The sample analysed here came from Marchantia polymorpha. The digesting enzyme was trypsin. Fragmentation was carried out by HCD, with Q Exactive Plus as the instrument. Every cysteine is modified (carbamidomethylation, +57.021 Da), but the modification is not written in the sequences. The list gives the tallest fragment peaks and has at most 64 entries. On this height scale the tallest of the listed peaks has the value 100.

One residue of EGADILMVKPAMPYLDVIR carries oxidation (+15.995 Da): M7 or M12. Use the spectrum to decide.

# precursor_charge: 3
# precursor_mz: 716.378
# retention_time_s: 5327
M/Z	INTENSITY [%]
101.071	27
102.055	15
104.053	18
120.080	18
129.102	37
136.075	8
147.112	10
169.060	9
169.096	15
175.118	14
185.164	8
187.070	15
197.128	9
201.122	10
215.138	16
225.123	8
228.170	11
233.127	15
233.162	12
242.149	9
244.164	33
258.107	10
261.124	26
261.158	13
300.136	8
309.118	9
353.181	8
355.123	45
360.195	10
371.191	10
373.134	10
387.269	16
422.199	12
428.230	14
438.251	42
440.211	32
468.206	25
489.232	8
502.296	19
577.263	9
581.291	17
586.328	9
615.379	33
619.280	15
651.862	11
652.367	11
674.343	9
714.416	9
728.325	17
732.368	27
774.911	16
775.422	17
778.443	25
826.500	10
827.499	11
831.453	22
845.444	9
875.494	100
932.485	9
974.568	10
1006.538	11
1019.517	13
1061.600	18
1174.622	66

Fits M7, not M12: y11 2+ at 651.862, y8 at 1006.538 and y10 at 1174.622. The modification is assigned to M7: EGADILM(+15.99)VKPAMPYLDVIR.

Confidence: very strong, 99%
Marked peaks:
175.118,y1
387.269,y3
502.296,y4
615.379,y5
778.443,y6
875.494,y7
438.251,y7 2+
1006.538,y8
1174.622,y10
651.862,y11 2+
774.911,y13 2+
831.453,y14 2+
187.070,b2
258.107,b3
373.134,b4
169.060,b2-H2O
355.123,b4-H2O
468.206,b5-H2O
581.291,b6-H2O
728.325,b7-H2O
102.055,a1
169.096,PA internal
228.170,VK internal
261.124,LM(+15.99) internal
300.136,PAM internal
360.195,LM(+15.99)V internal
428.230,KPAM internal
489.232,DILM(+15.99) internal
104.053,immonium M
136.075,immonium Y
652.367,y11 2+ 13C